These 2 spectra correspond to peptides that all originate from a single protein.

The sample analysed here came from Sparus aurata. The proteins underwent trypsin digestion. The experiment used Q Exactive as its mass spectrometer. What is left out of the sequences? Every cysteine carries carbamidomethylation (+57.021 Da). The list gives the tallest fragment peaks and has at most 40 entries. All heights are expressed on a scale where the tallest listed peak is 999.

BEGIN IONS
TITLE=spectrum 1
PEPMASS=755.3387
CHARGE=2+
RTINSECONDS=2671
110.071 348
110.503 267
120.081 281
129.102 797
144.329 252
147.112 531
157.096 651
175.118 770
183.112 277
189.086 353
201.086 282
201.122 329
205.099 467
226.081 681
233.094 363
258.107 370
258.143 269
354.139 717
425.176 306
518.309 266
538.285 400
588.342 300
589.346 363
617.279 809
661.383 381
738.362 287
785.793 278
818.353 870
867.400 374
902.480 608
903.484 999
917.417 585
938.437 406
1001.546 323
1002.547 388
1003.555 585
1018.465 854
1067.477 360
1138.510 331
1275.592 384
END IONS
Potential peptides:
1. ENQAEAEAEYVEK 99%
Assignments:
129.102 → y1-H2O
147.112 → y1
226.081 → b2-H2O
258.143 → y2-H2O
354.139 → b3-H2O
425.176 → b4-H2O
538.285 → y4
738.362 → y6
867.400 → y7
938.437 → y8
1067.477 → y9
1138.510 → y10
Another precursor seems to contribute: TMGSLTVSNPQGCR (2+), giving y1 175.118, b2 233.094, y5 617.279, y7 818.353, y8 917.417, y9 1018.465, y12 1275.592

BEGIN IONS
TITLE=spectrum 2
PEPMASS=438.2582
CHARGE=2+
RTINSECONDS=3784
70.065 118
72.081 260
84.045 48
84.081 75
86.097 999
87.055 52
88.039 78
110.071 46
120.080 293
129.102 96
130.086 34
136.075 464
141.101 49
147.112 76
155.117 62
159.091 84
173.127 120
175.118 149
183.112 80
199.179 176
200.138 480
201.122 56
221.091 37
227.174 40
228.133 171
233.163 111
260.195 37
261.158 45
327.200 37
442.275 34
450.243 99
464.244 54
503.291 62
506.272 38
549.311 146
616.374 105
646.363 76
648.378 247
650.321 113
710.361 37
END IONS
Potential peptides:
1. NIVVGFAR 98%
Assignments:
72.081 → imm(V)
86.097 → imm(L/I)
87.055 → a1
120.080 → imm(F)
175.118 → y1
200.138 → a2
228.133 → b2
327.200 → b3
450.243 → y4
549.311 → y5
648.378 → y6

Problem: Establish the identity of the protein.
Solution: Propionyl-CoA carboxylase beta chain, mitochondrial (PCCB, A0A671WPX5).

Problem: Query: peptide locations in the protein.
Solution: NIVVGFAR (376-383), ENQAEAEAEYVEK (514-526).

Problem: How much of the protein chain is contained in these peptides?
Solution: 21 out of 576 residues (4%).